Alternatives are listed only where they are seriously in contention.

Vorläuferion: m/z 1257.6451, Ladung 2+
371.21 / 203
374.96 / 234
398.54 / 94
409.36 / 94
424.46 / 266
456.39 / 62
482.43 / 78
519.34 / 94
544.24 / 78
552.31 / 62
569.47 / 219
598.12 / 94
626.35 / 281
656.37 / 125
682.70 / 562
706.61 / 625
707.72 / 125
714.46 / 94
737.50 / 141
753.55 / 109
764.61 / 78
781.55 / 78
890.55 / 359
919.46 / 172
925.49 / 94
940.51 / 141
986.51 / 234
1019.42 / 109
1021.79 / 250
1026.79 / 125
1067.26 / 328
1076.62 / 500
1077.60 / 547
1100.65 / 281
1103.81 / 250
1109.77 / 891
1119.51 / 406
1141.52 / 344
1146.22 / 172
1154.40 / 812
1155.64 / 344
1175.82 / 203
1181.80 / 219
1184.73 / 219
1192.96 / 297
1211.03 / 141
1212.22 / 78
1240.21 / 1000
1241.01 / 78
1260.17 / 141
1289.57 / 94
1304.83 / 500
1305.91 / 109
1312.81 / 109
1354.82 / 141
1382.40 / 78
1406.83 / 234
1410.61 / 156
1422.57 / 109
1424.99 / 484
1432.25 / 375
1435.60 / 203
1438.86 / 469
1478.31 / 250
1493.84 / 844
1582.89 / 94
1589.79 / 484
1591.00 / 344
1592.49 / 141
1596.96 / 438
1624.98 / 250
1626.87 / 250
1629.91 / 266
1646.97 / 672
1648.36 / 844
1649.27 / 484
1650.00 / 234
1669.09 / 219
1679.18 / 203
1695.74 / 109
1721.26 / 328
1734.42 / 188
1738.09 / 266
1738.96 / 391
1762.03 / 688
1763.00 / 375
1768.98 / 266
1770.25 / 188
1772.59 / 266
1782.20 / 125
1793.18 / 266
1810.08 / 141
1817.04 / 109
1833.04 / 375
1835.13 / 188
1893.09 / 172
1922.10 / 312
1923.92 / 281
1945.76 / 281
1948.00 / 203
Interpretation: IIAGDVLADGPSTDLGELALGQNM[Oxidation]K
Confidence: toss-up
Alternative assignments: ILAGDVLADGPSTDLGELALGQNM[Oxidation]K (toss-up)
Leucine and isoleucine cannot be told apart here.
Peak labels (best match): 706.61 y6, 890.55 y8 +LA, 1076.62 y10 +GE, 1304.83 y12 +DL, 1589.79 y15 +PST, 1646.97 y16 +G, 1762.03 y17 +D, 1833.04 y18 +A, 569.47 b6, 682.70 b7 +L, 753.55 b8 +A, 1109.77 b12, 1438.86 b15 +TDL, 1624.98 b17 +GE, 1738.09 b18 +L, 1922.10 b20 +AL, 519.34 y4-NH3, 1629.91 y16-NH3, 707.72 y6 isotope, 1305.91 y12 isotope, 1763.00 y17 isotope

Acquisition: Species in the dataset: Bathymodiolus thermophilus and Bathymodiolus azoricus. The sample: material: gill tissue. Protease used: trypsin. Low-resolution MS/MS; allow 0.5 m/z on fragment masses.